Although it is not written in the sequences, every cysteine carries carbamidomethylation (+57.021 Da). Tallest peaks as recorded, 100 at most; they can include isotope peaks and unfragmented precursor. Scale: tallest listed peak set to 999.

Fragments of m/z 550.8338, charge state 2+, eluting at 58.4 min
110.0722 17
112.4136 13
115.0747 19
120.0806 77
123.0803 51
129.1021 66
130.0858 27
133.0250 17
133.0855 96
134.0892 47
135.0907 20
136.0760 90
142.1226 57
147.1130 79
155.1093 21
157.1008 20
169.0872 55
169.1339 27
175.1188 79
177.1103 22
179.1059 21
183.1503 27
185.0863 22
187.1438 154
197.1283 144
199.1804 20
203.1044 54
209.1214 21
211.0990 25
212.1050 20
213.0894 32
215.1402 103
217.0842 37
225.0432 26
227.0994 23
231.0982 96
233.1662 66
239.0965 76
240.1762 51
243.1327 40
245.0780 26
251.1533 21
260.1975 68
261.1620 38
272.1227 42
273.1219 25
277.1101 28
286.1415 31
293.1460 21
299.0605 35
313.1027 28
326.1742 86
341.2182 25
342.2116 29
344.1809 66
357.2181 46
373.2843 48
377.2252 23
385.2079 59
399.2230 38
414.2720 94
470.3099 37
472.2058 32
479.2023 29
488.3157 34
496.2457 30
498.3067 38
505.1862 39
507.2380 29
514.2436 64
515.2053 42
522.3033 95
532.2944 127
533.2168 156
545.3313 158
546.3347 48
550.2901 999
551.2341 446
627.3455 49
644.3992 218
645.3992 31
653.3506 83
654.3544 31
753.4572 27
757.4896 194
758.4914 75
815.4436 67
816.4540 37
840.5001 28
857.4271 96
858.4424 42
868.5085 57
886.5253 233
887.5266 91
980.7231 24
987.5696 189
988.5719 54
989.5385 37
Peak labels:
y1 +K	147.1130
y2 +I	260.1975
y3 +I	373.2843
y4 +D	488.3157
y5 +G	545.3313
y6 +V	644.3992
y7 +I	757.4896
y8 +E	886.5253
y9 +T	987.5696
b2 +IT	215.1402
b3 +E	344.1809
y1-H2O	129.1021
y1-NH3	130.0858
y8-H2O	868.5085
b2-H2O	197.1283
b3-H2O	326.1742
a2	187.1438
internal VGD	272.1227
internal GDI	286.1415
internal IVGD	385.2079
internal EIVG	399.2230
y5 isotope	546.3347
y6 isotope	645.3992
y7 isotope	758.4914
y8 isotope	887.5266
y9 isotope	988.5719
Top candidate: ITEIVGDIIK
Confidence in the match: 99%
Next best: -
Mods: none; Monoisotopic mass: 1099.6489 Da; Error: +3.8 ppm; Matched intensity: 35%; Order not shown by the fragments: none

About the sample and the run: The digesting enzyme was trypsin. The mass spectrometer was LTQ Orbitrap.